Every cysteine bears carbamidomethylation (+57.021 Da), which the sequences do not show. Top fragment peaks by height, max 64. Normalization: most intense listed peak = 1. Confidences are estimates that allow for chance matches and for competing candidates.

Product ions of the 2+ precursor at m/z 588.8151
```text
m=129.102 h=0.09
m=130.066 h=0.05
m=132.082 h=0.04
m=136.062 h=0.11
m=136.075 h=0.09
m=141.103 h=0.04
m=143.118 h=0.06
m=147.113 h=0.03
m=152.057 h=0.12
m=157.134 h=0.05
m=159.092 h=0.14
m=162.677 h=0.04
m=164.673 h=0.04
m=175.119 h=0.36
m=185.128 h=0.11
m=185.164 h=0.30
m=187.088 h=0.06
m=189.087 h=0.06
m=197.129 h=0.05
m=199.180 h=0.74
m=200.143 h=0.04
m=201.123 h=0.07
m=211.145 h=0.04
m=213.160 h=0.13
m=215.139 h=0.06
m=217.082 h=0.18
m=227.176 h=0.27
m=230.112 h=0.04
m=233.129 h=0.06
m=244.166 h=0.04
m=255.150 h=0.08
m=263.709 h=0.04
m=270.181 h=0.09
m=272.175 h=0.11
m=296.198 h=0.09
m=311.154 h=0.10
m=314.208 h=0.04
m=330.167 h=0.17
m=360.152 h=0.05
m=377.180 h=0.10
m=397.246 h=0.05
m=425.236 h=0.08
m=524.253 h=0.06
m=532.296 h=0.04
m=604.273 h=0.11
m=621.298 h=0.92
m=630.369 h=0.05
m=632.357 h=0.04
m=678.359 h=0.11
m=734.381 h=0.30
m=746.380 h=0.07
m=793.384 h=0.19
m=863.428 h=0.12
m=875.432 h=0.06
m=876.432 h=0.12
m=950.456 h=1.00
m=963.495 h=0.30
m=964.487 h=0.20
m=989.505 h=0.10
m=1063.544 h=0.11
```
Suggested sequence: LLSELPFSDR
Chance of being right: 99%
Formula: C53H85N13O17; Monoisotopic mass: 1175.6186 Da; Precursor mass error: -2.5 ppm; Intensity explained: 59%; Protein match: Linear primary-alkylsulfatase (Rmet_5402, Q1LC65); Taxon: Cupriavidus metallidurans; Order not fixed by the main ion series: S8-D9
Interpreted peaks:
175.119  y1
189.087  internal SE-28
199.180  a2
201.123  internal LS
211.145  internal LP
217.082  internal SE
227.176  b2
296.198  b3-18
311.154  y5^2+
314.208  b3
330.167  internal LSE
360.152  y3-17
377.180  y3
425.236  b4-18
524.253  y4
604.273  y5-17
621.298  y5
734.381  y6
863.428  y7
950.456  y8
1063.544  y9
Probably mixed in: VLGIDTGLMTR, charge 2, m/z 588.33; its peaks: b2 213.160, b3 270.181, y6 678.359, y7 793.384, y9 963.495

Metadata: The sample originates from Cupriavidus metallidurans CH34. Conditions of this sample: medium: Tris-buffered mineral salt medium with sodium gluconate. enzyme=trypsin. The mass spectrometer used was Orbitrap Exploris 480, with HCD as the fragmentation method.